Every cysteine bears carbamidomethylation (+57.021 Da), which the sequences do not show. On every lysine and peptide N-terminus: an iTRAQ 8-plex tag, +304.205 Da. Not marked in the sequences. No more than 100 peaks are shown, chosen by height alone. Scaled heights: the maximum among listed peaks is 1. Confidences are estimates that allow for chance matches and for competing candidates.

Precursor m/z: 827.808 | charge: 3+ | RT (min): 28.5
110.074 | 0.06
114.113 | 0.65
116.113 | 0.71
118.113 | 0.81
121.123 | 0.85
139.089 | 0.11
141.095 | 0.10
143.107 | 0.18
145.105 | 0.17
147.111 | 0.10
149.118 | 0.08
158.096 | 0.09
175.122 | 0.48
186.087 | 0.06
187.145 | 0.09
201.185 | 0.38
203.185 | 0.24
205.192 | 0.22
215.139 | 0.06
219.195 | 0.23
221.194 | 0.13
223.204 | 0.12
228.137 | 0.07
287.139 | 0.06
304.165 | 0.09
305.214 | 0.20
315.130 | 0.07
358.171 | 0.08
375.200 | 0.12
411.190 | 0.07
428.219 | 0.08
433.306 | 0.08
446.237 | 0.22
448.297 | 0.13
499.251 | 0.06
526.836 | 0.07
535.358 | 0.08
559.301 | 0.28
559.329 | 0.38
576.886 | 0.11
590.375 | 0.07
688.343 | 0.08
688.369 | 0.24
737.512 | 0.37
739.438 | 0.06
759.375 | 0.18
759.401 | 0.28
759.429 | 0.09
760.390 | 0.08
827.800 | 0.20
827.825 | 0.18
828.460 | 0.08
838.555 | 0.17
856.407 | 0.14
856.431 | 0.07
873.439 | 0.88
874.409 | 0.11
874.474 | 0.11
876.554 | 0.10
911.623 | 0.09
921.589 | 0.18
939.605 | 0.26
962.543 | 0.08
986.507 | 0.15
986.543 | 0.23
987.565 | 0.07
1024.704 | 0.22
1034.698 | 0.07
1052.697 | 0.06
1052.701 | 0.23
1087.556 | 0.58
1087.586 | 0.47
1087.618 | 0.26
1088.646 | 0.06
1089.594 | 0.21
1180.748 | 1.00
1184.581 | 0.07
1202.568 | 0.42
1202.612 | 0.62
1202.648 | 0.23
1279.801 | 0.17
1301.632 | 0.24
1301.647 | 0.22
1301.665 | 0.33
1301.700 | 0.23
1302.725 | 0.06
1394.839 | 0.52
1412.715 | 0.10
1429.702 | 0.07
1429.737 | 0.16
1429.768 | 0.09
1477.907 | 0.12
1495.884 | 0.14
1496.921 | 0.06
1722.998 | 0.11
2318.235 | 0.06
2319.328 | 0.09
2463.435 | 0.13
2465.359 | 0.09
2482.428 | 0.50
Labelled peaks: y_1 +R (175.12), y_2 +E (304.17), y_3 +A (375.20), y_4 +A (446.24), y_5 +L (559.33), y_6 +E (688.37), y_7 +A (759.40), y_8 +N (873.44), y_9 +L (986.54), y_10 +T (1087.59), y_11 +D (1202.61), y_12 +V (1301.67), y_13 +Q (1429.74), b_1 +K (737.51), b_2 +T (838.56), b_3 +T (939.61), b_4 +L (1052.70), b_5 +Q (1180.75), b_6 +V (1279.80), b_7 +D (1394.84), b_8 +T (1495.88), b_10 +LN (1723.00), y_2-NH3 (287.14), y_3-NH3 (358.17), y_4-H2O (428.22), y_8-NH3 (856.41), y_11-H2O (1184.58), y_13-NH3 (1412.72), b_3-H2O (921.59), b_4-H2O (1034.70), b_8-H2O (1477.91), b_8-H2O 2+ (739.44), a_3 (911.62), a_4 (1024.70), internal-NA (186.09), internal-TL-CO (187.15), internal-TL (215.14), internal-QV (228.14), internal-NAE (315.13), tag ion (305.21), tag reporter (114.11), tag reporter (116.11), tag reporter (118.11)
Suggested sequence: KTTLQVDTLNAELAAER [99%]
Chemical formula: C93[13C]14H185N29[15N]2O35; Matched intensity: 55%; Bond coverage: 16 of 16; Source protein: Myosin heavy chain 10 (MYH10, A0ABI7Z1Y0); Protein positions: 1782-1798; Observed mass: 2480.402 Da; Residues the ladder does not order: none

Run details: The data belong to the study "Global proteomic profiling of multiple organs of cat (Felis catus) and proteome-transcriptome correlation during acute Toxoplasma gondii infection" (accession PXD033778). The sample was obtained from Felis catus. Experimental condition: time: 7 days post-infection. The peptides come from proteins digested with trypsin. Recorded on TripleTOF 5600.